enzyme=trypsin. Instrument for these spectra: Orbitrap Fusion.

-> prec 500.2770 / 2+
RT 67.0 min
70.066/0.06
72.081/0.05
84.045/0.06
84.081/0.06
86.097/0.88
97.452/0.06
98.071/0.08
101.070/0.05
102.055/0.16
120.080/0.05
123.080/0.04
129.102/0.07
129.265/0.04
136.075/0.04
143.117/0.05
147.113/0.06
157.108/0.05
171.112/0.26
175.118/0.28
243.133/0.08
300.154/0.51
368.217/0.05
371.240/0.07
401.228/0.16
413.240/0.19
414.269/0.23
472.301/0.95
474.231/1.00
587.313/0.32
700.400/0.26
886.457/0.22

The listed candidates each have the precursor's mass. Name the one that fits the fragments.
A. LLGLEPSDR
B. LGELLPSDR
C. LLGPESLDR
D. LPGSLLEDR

It is B, LGELLPSDR.

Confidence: near certain
What each peak is:
* 70.066 = imm. P
* 84.045 = imm. E-H2O
* 86.097 = imm. L/I
* 102.055 = imm. E
* 143.117 = a(2)
* 157.108 = y(1)-H2O
* 171.112 = b(2)
* 175.118 = y(1)
* 243.133 = internal EL
* 300.154 = b(3)
* 413.240 = b(4)
* 474.231 = y(4)
* 587.313 = y(5)
* 700.400 = y(6)
* 886.457 = y(8)